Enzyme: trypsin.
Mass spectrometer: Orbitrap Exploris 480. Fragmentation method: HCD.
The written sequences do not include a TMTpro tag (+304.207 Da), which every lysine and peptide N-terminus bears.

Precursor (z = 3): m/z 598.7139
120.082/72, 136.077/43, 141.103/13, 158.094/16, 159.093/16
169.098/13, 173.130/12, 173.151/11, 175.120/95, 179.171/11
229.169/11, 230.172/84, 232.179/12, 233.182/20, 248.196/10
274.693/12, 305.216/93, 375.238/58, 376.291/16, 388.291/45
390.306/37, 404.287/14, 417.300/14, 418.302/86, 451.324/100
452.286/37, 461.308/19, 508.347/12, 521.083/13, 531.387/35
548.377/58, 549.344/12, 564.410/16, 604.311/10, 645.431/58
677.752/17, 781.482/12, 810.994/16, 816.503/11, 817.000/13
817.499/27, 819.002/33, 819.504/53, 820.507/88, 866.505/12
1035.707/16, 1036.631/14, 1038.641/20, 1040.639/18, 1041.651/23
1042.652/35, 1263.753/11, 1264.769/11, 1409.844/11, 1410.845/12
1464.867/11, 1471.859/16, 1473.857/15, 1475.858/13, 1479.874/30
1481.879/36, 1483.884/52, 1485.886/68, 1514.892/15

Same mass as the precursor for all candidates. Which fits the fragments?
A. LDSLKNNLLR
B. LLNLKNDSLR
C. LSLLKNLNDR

B (LLNLKNDSLR).

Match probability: 99%
Peak identities: 158.094 [y1-NH3] | 175.120 [y1] | 305.216 [whole tag] | 375.238 [y3] | 390.306 [a1] | 418.302 [b1] | 531.387 [b2] | 604.311 [y5] | 645.431 [b3] | 1263.753 [y8]